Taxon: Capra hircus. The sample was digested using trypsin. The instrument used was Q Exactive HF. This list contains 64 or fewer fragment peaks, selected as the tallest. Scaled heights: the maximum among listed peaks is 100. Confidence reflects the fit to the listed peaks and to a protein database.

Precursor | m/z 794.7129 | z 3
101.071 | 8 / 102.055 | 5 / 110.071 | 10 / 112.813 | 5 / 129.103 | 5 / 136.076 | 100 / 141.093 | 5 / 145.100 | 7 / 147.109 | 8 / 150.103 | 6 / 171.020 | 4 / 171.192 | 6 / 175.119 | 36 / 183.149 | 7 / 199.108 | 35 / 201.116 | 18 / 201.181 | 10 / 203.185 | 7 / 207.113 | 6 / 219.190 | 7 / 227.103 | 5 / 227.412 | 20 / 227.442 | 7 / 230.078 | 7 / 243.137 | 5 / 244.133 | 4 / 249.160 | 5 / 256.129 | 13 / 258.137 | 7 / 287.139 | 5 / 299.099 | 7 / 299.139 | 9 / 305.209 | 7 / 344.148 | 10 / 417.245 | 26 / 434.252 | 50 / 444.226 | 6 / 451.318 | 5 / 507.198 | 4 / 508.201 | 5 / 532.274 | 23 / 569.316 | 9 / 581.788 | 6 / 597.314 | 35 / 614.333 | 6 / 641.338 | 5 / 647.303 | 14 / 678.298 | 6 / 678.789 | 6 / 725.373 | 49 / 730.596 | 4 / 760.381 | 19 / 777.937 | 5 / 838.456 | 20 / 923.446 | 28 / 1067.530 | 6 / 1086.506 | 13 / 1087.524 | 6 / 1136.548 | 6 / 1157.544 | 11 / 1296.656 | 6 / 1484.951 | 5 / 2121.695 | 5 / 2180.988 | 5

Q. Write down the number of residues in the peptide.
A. 17 residues long.

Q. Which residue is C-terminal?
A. The residue is arginine (R).

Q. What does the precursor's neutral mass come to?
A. Mass (neutral) 2381.117 Da, computed as (m/z − 1.00728) × 3.

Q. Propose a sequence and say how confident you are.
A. [iTRAQ8plex]-EYQLNDSAAYYLN[Deamidated]DLER - secure, 99%

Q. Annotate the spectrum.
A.
- 175.12: y1
- 417.25: y3
- 532.27: y4
- 647.30: y5
- 760.38: y6
- 923.45: y7
- 1086.51: y8
- 1157.54: y9
- 434.25: b1
- 597.31: b2
- 725.37: b3
- 838.46: b4
- 1067.53: b6
- 1296.66: b9
- 287.14: y2-NH3
- 1136.55: b7-H2O
- 569.32: a2
- 230.08: internal ND
- 101.07: imm. Q
- 102.06: imm. E
- 136.08: imm. Y